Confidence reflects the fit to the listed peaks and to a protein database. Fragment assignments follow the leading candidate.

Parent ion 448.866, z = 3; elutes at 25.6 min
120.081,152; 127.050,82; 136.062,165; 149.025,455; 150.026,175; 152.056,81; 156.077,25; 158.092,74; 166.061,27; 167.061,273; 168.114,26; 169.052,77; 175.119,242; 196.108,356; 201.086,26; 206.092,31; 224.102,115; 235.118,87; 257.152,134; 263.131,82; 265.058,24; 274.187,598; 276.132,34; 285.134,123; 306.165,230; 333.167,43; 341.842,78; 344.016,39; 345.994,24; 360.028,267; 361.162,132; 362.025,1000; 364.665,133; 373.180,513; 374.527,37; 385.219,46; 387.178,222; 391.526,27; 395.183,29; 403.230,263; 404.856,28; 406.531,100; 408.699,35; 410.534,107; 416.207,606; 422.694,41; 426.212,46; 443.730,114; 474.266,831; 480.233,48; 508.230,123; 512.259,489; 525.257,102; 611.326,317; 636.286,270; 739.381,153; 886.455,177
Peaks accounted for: 175.119: y1, 274.187: y2, 403.230: y3, 474.266: y4, 611.326: y5, 306.165: y5++, 739.381: y6, 886.455: y7, 443.730: y7++, 512.259: y8++, 341.842: y8+++, 158.092: y1-NH3, 385.219: y3-H2O, 127.050: b2-H3PO4, 224.102: b3-H3PO4, 361.162: b4-H3PO4, 508.230: b5-H3PO4, 636.286: b6-H3PO4, 387.178: b7-H3PO4++, 422.694: b8-H3PO4++, 416.207: prec-H3PO4+++, 201.086: internal AE, 235.118: internal PH, 265.058: internal S[Phospho]P, 276.132: internal FQ, 285.134: internal HF, 120.081: immonium F
Candidate peptides:
* GS[Phospho]PHFQHAEVR [99%]
Matched intensity: 56% | Backbone bonds with an ion: 8 of 10 | Organism: Homo sapiens

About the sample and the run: Organism of origin: Homo sapiens. Experimental condition: material: cancer cell line. Proteins were cut into peptides with trypsin. The instrument in this experiment was Q Exactive Plus.